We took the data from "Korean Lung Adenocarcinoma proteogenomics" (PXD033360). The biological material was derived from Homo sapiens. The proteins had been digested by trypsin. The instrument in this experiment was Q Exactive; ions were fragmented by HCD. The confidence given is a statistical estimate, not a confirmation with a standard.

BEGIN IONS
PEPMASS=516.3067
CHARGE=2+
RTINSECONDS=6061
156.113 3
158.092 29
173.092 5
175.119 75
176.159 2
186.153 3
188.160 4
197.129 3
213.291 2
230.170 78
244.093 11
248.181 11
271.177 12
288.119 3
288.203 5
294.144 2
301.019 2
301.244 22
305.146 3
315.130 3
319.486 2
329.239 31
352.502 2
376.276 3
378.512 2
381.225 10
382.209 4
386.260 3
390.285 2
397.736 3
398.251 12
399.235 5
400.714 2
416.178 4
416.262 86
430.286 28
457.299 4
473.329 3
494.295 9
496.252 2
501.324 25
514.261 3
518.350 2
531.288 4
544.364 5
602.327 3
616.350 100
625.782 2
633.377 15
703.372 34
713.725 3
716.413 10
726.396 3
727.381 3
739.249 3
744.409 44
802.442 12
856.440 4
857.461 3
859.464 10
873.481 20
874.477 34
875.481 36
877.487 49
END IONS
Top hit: [TMT6plex]-VTADQLR
ID confidence: 99%
Competing matches: -
Mods: a TMT 6/10/11-plex tag on the N-terminus
Molecular formula: C41[13C]4H79N12[15N]O14
Calculated monoisotopic mass: 1030.5974 Da
Precursor error: +1.4 ppm
Matched intensity: 69%
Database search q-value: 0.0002
Labelled peaks: {"158.09": "y1-NH3", "173.09": "internal TA", "175.12": "y1", "230.17": "tag ion", "244.09": "internal DQ", "271.18": "y2-NH3", "288.12": "internal TAD", "288.20": "y2", "301.24": "a1", "315.13": "internal ADQ", "329.24": "b1", "398.25": "y3-H2O", "399.24": "y3-NH3", "416.18": "internal TADQ", "416.26": "y3", "430.29": "b2", "473.33": "a3", "501.32": "b3", "514.26": "y4-NH3", "531.29": "y4", "602.33": "y5", "616.35": "b4", "703.37": "y6", "716.41": "a5", "726.40": "b5-H2O", "727.38": "b5-NH3", "744.41": "b5"}